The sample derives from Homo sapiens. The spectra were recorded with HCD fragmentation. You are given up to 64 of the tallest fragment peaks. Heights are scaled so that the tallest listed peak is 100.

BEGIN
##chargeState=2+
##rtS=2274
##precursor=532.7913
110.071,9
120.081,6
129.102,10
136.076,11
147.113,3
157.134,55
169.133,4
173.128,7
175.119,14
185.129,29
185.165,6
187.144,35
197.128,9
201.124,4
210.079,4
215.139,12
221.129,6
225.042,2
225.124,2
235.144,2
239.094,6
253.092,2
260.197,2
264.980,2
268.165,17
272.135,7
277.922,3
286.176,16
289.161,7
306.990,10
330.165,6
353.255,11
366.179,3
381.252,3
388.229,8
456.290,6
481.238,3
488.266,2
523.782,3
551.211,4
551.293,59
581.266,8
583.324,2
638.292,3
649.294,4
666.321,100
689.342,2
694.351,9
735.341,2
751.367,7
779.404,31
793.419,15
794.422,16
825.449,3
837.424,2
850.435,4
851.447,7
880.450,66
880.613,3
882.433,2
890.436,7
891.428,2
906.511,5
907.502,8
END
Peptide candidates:
  ALTIDYVNR - confident
Formula: C47H77N13O15
Share of listed intensity explained: 68%
Cleavages seen: 7 of 8
Species: Homo sapiens
Precursor neutral mass: 1063.568 Da
Order not fixed by the main ion series: A1-L2
What each peak is: y1 (175.119), y2 (289.161), y3 (388.229), y4 (551.293), y5 (666.321), y6 (779.404), y7 (880.450), b2 (185.129), b3 (286.176), y2-NH3 (272.135), y5-NH3 (649.294), y8-H2O^2 (488.266), b3-H2O (268.165), b4-H2O (381.252), a2 (157.134), precursor-H2O^2 (523.782), internal LT-CO (187.144), internal LT-H2O (197.128), internal LT (215.139), internal TID (330.165), Y immonium (136.076)